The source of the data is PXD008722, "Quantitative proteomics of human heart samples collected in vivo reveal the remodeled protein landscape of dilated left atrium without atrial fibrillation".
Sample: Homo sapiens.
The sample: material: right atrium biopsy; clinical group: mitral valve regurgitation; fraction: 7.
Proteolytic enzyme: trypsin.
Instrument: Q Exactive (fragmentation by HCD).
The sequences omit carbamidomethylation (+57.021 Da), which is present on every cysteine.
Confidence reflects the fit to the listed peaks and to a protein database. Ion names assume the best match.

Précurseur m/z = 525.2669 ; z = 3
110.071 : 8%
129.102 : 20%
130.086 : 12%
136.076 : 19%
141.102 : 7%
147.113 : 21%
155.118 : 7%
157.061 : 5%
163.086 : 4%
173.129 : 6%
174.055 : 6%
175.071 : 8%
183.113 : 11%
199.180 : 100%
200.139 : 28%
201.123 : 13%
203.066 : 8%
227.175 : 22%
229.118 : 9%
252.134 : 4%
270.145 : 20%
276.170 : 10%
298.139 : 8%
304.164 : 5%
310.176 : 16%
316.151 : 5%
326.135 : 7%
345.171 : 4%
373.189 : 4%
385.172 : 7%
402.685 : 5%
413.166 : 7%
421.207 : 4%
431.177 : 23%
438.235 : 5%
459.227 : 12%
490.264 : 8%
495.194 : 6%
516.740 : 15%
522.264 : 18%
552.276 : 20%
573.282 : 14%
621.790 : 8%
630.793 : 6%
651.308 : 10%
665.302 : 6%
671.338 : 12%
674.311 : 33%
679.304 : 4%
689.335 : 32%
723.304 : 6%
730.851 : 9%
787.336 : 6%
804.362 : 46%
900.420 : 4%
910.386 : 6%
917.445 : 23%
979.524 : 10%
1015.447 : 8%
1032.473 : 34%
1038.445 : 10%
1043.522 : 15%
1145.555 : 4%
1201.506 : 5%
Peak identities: 147.11 is y1 +K; 310.18 is y2 +Y; 438.24 is y3 +Q; 552.28 is y4 +N; 689.34 is y5 +H; 345.17 is y5^2; 804.36 is y6 +D; 402.69 is y6^2; 917.45 is y7 +I; 459.23 is y7^2; 1032.47 is y8 +D; 516.74 is y8^2; 1145.56 is y9 +L; 573.28 is y9^2; 630.79 is y10^2 +S[Formyl]; 674.31 is y11^2 +S; 730.85 is y12^2 +L; 227.18 is b2 +LL; 129.10 is y1-H2O; 130.09 is y1-NH3; 421.21 is y3-NH3; 787.34 is y6-NH3; 900.42 is y7-NH3; 1015.45 is y8-NH3; 621.79 is y10-H2O^2; 665.30 is y11-H2O^2; 199.18 is a2; 173.13 is int. LS-CO; 175.07 is int. SS[Formyl]-CO; 183.11 is int. LS-H2O; 201.12 is int. LS; 203.07 is int. SS[Formyl]; 229.12 is int. S[Formyl]L; 298.14 is int. LSS[Formyl]-H2O; 316.15 is int. LSS[Formyl]; 431.18 is int. SS[Formyl]LD; 495.19 is int. DHNQ; 110.07 is imm. H; 136.08 is imm. Y
Proposed sequence: LLSS[Formyl]LDIDHNQYK - medium, 80% or LLS[Formyl]SLDIDHNQYK - very low, 10%